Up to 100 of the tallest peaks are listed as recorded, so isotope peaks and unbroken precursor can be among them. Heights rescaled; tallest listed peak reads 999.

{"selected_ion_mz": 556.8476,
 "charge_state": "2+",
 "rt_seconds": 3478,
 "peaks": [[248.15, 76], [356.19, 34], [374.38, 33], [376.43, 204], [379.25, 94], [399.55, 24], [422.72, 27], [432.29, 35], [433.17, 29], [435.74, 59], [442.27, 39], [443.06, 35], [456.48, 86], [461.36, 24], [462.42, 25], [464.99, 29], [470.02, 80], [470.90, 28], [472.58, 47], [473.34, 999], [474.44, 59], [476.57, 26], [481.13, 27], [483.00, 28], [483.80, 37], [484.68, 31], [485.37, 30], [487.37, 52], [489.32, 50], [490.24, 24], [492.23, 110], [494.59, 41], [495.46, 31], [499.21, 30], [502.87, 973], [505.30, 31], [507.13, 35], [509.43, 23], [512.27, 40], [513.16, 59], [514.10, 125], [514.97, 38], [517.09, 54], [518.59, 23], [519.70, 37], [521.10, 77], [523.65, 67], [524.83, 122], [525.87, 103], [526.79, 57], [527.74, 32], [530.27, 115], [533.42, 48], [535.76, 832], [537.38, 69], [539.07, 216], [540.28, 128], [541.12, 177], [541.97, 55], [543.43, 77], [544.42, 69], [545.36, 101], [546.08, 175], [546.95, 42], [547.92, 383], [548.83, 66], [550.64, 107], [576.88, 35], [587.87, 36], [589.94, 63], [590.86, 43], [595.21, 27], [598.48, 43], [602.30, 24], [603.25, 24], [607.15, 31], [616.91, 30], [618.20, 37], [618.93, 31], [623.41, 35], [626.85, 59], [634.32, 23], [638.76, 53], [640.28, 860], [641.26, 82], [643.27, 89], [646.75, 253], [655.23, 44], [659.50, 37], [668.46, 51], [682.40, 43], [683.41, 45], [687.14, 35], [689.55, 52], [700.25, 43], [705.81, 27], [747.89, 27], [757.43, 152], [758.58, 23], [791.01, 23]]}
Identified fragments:
y1	376.43
y2	473.34
y3	643.27
y4	757.43
y4 2+	379.25
y6 2+	492.23
b3	356.19
b4	470.02
b5	640.28
p-H2O 2+	547.92
b4 13C	470.90
y2 13C	474.44
b5 13C	641.26
y4 13C	758.58
Likeliest peptide: [Acetyl]-SLLNK[Acetyl]PK[TMT6plex]
Chance of being right: 98%
Mods: acetylation on the N-terminus, acetylation on K5 and a TMT 6/10/11-plex tag on K7
Chemical formula: C48[13C]4H90N11[15N]O14
Bond coverage: 5 of 6
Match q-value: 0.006

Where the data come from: Sample organism: Homo sapiens. Sample details: material: cells; health: high grade serous ovarian cancer; extract: acetyl-lysine peptide enrichment (acetylome); multiplexed conditions: cell line pairs (platinum-sensitive and resistant), carboplatin 8 h, 24 h or vehicle, plus bridge channel. Enzyme used for proteolysis: trypsin. Fragment spectra were generated by CID and measured on Orbitrap Fusion. MS2 resolution: low (0.5 m/z tolerance).